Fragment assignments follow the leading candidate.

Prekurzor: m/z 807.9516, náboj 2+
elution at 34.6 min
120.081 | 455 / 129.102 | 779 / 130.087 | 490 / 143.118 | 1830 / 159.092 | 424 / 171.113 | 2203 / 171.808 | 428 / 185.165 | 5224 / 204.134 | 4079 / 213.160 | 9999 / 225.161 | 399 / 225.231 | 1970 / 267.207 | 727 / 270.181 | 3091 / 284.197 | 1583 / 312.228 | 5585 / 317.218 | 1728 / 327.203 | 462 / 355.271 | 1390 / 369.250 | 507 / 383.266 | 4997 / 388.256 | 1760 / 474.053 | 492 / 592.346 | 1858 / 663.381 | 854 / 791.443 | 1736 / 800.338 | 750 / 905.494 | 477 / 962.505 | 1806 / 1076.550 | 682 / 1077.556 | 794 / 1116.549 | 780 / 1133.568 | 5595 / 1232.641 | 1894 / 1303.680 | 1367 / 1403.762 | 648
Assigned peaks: 204.13 -> y2 +GK, 317.22 -> y3 +I, 388.26 -> y4 +A, 592.35 -> y6 +GF, 663.38 -> y7 +A, 791.44 -> y9 +GA, 962.51 -> y11 +GN, 1076.55 -> y12 +N, 1133.57 -> y13 +G, 1232.64 -> y14 +V, 1303.68 -> y15 +A, 213.16 -> b2 +VL, 312.23 -> b3 +V, 383.27 -> b4 +A, 129.10 -> y1-18, 130.09 -> y1-17, 1116.55 -> y13-17, 185.17 -> a2, 355.27 -> a4, 143.12 -> internal VA-28, 171.11 -> internal VA, 270.18 -> internal VAV, 284.20 -> internal LVA, 327.20 -> internal VAVG, 120.08 -> imm(F), 1077.56 -> y12 isotope
Leading candidate: VLVAVGNGNGAAGFAIGK
Probability: 0.99
Mods: none
Elemental formula: C72H119N21O21
Error: -0.2 ppm
Matched intensity: 90%
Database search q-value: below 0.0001
Source protein: Small ribosomal subunit protein uS5m (Mrps5, Q99N87)
Position in protein: 245-262
Observed mass: 1613.889 Da
Order not shown by the fragments: V1-L2, G8-N9, G10-A11, G13-F14, G17-K18

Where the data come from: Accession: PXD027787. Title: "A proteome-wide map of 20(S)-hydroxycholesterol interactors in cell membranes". Taxonomy: Mus musculus. The sample: strain: NIH3T3; material: cell lysate; extract: biotinylated 20(S)-hydroxycholesterol probe pulldown. Protein cleavage by trypsin. Precursor fragmentation: HCD.